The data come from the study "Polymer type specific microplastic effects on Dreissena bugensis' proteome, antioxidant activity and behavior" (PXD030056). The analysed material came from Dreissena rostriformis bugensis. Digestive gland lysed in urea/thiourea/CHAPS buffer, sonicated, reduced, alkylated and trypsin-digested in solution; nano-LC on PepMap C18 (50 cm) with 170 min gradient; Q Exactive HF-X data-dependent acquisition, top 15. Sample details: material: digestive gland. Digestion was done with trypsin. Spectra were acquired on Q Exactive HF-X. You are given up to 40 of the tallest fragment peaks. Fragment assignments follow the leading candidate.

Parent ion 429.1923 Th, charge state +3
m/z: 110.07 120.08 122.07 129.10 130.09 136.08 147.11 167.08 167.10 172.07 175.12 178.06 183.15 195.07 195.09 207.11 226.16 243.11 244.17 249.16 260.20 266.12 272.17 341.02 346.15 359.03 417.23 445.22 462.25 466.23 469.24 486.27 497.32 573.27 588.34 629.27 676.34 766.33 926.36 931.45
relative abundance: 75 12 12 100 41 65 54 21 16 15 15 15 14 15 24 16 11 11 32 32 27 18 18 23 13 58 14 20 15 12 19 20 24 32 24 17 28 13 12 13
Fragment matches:
H immonium: 110.07
F immonium: 120.08
y1-H2O: 129.10
y1-NH3: 130.09
Y immonium: 136.08
y1: 147.11
y6: 676.34
Sequence: QM(ox)NGYGSHTFK (prob. 60%)